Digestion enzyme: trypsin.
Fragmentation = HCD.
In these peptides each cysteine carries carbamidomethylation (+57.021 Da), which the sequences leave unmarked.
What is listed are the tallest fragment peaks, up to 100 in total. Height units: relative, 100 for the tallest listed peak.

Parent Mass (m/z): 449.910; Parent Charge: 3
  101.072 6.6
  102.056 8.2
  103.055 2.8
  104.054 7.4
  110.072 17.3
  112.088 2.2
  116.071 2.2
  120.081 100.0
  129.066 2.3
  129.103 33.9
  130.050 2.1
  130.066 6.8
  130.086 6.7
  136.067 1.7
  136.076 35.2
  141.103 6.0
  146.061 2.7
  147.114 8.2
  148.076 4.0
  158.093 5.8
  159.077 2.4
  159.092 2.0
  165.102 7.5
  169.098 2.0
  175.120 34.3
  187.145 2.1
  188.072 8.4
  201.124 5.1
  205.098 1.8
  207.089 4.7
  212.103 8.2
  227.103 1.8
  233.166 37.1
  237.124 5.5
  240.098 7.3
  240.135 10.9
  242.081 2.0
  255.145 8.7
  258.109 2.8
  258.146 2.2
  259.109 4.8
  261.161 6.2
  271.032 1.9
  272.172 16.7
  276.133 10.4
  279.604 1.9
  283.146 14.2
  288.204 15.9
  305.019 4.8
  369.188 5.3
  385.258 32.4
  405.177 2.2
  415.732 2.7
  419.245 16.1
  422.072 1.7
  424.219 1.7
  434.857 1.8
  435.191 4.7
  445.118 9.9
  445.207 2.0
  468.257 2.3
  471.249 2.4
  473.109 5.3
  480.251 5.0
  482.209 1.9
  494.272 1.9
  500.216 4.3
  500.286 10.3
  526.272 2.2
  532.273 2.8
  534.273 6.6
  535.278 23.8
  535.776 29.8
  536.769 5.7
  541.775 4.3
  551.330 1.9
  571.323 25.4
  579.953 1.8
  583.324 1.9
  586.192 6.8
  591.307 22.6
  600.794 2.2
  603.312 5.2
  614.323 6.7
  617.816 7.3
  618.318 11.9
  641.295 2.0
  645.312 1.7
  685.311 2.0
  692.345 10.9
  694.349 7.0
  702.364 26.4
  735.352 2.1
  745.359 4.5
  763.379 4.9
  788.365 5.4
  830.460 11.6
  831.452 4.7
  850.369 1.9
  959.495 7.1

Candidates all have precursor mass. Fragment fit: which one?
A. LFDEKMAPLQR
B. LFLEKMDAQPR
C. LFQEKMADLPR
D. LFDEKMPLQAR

The answer is LFQEKMADLPR, option C. The matched b and y ions number 3 for A, 4 for B, 12 for C and 3 for D.

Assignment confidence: 99%
Peak labels: imm(F) 120.08 | a2 233.17 | y1 175.12 | y3 385.26 | y9-NH3^2 535.78 | y6 702.36 | y5 571.32 | y9-H2O^2 535.28 | y2 272.17 | y7 830.46 | internal-EK-H2O 240.14 | internal-FQ 276.13 | y4 500.29 | y2-NH3 255.15 | imm(E) 102.06 | imm(M) 104.05 | internal-QE-H2O 240.10 | y10^2 617.82 | y8 959.50 | imm(Q) 101.07 | b2 261.16 | y1-NH3 158.09 | y8^2 480.25 | internal-QE 258.11 | y7^2 415.73 | y8-H2O^2 471.25 | imm(R-NH3) 112.09 | internal-FQE 405.18 | internal-EK 258.15